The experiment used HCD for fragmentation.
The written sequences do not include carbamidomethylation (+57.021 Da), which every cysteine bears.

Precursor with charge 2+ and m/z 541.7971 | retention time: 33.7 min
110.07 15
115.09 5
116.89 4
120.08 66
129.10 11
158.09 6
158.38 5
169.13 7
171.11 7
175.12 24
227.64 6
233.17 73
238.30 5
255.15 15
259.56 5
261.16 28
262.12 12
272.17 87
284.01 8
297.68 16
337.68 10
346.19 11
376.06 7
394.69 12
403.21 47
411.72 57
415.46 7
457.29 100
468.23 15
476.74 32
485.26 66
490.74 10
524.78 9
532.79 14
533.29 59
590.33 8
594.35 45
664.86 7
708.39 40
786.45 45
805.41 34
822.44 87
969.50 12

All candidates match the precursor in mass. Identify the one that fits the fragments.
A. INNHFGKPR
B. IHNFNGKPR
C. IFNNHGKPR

Pick C, IFNNHGKPR. b and y ion matches: 5 for A, 5 for B and 11 for C.

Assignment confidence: secure, 99%
Peak assignments: immonium H at 110.07, immonium F at 120.08, y1-NH3 at 158.09, y1 at 175.12, a2 at 233.17, y2-NH3 at 255.15, b2 at 261.16, int. FN at 262.12, y2 at 272.17, y5^2 at 297.68, y6-NH3^2 at 346.19, y7-NH3^2 at 403.21, y7^2 at 411.72, y4 at 457.29, y8-NH3^2 at 476.74, y8^2 at 485.26, prec-H2O^2 at 532.79, prec-NH3^2 at 533.29, y5 at 594.35, y6 at 708.39, y7-NH3 at 805.41, y7 at 822.44, y8 at 969.50